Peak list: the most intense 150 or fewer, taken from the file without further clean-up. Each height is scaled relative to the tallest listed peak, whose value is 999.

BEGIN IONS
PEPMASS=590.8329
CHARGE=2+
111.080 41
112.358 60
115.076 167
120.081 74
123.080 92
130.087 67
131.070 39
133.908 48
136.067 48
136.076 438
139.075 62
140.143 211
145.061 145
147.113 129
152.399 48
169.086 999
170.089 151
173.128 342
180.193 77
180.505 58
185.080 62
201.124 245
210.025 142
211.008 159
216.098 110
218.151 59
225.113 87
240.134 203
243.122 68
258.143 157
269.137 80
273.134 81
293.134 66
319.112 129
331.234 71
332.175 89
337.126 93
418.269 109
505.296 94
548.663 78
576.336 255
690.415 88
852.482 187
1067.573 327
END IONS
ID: ISGAYIASSLAK (confident)
PTMs: none | Monoisotopic mass: 1179.6499 Da | Error: +1.1 ppm | Bonds covered: 10 of 11 | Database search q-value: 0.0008 | Protein: Branched-chain-amino-acid aminotransferase (ilvE, Q31PG0) | Location: 157-168 | Species: Synechococcus elongatus
Peak labels:
147.11  y1 +K
218.15  y2 +A
331.23  y3 +L
418.27  y4 +S
505.30  y5 +S
576.34  y6 +A
852.48  y8 +YI
1067.57  y11 +SGA
201.12  b2 +IS
258.14  b3 +G
130.09  y1-NH3
240.13  b3-H2O
173.13  a2
145.06  int SG
216.10  int SGA
136.08  imm. Y

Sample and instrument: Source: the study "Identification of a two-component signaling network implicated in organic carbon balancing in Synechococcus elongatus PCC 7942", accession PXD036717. Species of origin: Synechococcus elongatus PCC 7942 = FACHB-805. Sample conditions: strain: PCC 7942; material: cells; genotype: sucrose export strain (CscB-SPS); extract: streptavidin-enriched biotinylated proteins; comparison: ManS-APEX2 bait versus parent strain without fusion. The protein sample was treated with trypsin for digestion. For these measurements the instrument was Q Exactive. Fragment peaks have been charge-reduced to 1+ wherever their charge could be determined.